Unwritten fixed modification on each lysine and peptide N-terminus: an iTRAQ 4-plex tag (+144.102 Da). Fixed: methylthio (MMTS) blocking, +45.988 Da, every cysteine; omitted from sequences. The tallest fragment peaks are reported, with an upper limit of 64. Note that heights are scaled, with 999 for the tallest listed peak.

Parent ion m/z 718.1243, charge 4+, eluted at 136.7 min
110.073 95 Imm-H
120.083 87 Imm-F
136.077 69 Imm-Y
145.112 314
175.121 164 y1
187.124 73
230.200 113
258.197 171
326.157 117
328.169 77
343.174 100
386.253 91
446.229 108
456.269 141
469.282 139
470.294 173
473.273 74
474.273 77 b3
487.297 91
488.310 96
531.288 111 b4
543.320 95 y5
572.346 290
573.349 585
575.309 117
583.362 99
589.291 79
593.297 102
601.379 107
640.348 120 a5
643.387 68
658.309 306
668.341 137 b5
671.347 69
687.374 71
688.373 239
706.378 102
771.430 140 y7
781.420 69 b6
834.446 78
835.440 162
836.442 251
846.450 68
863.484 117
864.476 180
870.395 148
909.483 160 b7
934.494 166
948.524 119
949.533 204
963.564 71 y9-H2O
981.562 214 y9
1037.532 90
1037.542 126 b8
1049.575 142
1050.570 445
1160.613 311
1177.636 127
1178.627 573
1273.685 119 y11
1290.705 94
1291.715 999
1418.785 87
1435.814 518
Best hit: TVEGHLQQPTFITEYPLEVSPLAR
Estimated probability: 90%
Molecular formula: C128[13C]3H205N32[15N]O39; Theoretical neutral mass: 2868.5143 Da; Matched intensity: 17%; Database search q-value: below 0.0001

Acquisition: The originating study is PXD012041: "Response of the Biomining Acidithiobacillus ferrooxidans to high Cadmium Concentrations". The sample analysed here came from Acidithiobacillus ferrooxidans ATCC 53993. Sample conditions: strain: ATCC 53993; material: cells; itraq mix: control (114), adapted to 100 mM CdSO4 (115), 60 min shock in 75 mM CdSO4 (116). Protein cleavage by trypsin. Spectrometer: TripleTOF 5600.